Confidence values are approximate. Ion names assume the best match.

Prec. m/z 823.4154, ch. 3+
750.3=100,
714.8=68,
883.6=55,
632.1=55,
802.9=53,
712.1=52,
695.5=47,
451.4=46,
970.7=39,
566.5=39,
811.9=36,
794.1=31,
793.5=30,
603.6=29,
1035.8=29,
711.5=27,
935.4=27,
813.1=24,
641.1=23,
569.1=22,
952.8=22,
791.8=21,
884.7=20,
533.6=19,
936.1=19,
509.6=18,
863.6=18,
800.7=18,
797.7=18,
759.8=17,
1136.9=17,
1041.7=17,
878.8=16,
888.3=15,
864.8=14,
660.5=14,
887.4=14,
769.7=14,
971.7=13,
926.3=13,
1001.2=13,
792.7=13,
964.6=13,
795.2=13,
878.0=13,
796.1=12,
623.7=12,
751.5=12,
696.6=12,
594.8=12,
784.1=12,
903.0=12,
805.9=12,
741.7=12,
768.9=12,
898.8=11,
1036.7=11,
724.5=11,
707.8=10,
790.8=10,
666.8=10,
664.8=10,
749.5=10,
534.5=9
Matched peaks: 750.3 (b12++), 714.8 (b11++), 883.6 (y5), 632.1 (b10-H2O++), 695.5 (y3), 451.4 (y1), 970.7 (y6), 566.5 (y2), 793.5 (b13++), 603.6 (b9-H2O++), 1035.8 (b7), 641.1 (b10++), 884.7 (y5 13C), 863.6 (b5), 1136.9 (b8), 1041.7 (y7), 878.8 (b15-H2O++), 971.7 (y6 13C), 964.6 (b6), 623.7 (y9++), 696.6 (y3 13C), 1036.7 (b7 13C)
Peptide: (+304.21)-EVMQATATSGFASGMEDK(+304.21)
Match confidence: 0.99
Mods: a TMTpro tag on the N-terminus and a TMTpro tag on K18; Molecular formula: C92[13C]14H172N22[15N]4O36S2; Precursor mass error: +1.0 ppm; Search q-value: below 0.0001; Source protein: WW domain-containing adapter protein with coiled-coil (WAC, Q9BTA9); Protein positions: 190-207; Taxon: Homo sapiens; Residues the ladder does not order: E1-A5, G14-M15

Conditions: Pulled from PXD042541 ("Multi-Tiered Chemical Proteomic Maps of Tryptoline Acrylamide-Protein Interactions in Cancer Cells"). Material from Homo sapiens was analysed. Conditions of this sample: strain: Ramos; material: cells. Enzyme used for proteolysis: trypsin. Ion dissociation was performed by CID. Fragment tolerance: 0.5 m/z.